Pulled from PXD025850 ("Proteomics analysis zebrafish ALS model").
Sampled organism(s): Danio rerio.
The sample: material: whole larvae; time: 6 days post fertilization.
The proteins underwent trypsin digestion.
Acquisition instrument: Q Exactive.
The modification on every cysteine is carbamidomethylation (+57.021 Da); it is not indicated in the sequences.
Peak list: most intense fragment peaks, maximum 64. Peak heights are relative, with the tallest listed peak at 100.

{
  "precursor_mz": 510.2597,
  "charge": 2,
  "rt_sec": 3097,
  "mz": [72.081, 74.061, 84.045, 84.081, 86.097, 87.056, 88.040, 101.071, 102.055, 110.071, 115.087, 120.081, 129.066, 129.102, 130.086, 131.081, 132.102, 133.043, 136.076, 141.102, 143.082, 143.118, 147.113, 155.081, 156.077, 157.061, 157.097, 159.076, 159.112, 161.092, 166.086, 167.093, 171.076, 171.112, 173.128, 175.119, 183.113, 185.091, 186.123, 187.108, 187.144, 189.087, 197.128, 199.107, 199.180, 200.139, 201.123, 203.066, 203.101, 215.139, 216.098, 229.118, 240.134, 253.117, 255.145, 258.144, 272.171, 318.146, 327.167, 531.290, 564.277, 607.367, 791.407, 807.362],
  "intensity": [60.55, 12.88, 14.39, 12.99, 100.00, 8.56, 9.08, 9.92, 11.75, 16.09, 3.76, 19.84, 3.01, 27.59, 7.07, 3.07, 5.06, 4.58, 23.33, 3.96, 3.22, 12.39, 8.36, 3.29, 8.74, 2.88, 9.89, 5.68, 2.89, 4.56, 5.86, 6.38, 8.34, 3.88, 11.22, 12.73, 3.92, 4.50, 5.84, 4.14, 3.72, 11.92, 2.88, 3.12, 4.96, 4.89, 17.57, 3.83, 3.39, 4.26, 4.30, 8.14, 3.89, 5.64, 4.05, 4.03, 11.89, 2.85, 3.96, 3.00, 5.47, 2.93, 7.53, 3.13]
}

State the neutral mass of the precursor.
The neutral mass is 1018.505 Da, from (m/z − 1.00728) × 2.

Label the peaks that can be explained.
  86.097 imm. L/I
  72.081 imm. V
  136.076 imm. Y
  201.123 a2+
  84.045 imm. E-H2O
  175.119 y1+
  272.171 y2+
  102.055 imm. E
  87.056 imm. N
  229.118 b2+
  791.407 y6+
  564.277 y4+
  255.145 y2-NH3+

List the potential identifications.
VENLYEPR 95%

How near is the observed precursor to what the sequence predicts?
The m/z calculates to 510.2615, so the error is -3.4 ppm.

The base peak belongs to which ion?
m/z 86.097 is labelled imm. L/I, which refers to the immonium ion of leucine or isoleucine.